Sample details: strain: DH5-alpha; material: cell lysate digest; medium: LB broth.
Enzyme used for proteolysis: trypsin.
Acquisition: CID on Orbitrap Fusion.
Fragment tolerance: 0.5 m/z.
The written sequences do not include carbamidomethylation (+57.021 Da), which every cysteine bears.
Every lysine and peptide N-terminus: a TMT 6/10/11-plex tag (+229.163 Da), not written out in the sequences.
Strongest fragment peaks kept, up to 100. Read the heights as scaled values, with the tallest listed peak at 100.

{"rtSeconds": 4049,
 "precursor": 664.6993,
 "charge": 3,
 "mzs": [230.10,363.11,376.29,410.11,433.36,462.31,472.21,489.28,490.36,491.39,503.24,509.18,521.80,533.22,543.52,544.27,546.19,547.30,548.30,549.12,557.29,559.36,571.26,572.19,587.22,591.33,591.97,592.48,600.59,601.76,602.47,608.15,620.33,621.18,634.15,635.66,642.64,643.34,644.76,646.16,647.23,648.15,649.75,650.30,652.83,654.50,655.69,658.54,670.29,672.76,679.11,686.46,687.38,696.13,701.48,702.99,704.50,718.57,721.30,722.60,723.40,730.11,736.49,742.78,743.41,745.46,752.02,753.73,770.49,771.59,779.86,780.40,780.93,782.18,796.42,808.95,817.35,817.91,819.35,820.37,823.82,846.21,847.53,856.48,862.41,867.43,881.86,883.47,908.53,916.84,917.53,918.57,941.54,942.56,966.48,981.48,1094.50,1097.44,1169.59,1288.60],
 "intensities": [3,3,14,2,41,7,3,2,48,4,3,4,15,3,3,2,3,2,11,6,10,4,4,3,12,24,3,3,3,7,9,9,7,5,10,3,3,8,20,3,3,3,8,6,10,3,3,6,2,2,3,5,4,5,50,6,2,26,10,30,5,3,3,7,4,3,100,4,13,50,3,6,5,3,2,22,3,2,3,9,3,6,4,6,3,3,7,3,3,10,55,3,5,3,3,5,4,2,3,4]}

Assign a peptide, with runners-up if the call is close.
GQQSIIDAMDITGGK
Posterior probability: 99%

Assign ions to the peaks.
m/z 752.02: b12 2+
m/z 771.59: b13-H2O 2+
m/z 701.48: b11 2+
m/z 490.36: y3
m/z 433.36: y2
m/z 591.33: y4
m/z 808.95: b14 2+
m/z 644.76: b10 2+
m/z 521.80: b8 2+
m/z 376.29: y1
m/z 587.22: b9 2+
m/z 602.47: a4
m/z 856.48: b6
m/z 686.46: y5-H2O
m/z 743.41: b5
m/z 491.39: y3 isotope
m/z 1288.60: b10
m/z 704.50: y5